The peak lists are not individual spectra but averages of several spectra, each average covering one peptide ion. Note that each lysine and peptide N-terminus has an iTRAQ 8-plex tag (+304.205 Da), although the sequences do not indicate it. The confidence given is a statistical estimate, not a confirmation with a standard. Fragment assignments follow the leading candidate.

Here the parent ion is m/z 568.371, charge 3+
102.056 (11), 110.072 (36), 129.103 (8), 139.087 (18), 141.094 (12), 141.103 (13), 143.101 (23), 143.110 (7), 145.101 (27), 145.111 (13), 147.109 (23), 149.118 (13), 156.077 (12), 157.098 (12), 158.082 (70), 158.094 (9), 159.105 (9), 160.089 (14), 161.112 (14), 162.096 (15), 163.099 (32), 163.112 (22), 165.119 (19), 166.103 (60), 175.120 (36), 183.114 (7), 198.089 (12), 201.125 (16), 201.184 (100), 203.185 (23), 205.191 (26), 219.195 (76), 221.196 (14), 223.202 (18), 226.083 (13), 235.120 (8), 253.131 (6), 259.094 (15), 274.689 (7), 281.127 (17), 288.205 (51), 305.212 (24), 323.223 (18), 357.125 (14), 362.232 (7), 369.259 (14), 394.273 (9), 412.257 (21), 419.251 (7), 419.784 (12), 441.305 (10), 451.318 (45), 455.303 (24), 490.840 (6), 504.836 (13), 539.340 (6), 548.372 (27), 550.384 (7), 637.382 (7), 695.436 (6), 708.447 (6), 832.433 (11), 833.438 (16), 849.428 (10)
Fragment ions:
  451.318 y1
  548.372 y2
  274.689 y2++
  695.436 y3
  369.259 b1++
  419.784 b2++
  455.303 b3++
  504.836 b4++
  305.212 intact tag
Call: KTAVFPK (prob. 0.90)
PTMs: only the fixed ones; Share of listed intensity explained: 14%; Bonds covered: 6 of 6; From protein: Anaerobic ribonucleoside-triphosphate reductase (nrdD, P28903); Protein positions: 323-329; Residues the ladder does not order: none

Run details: The sample comes from Escherichia coli. Fragmented by HCD.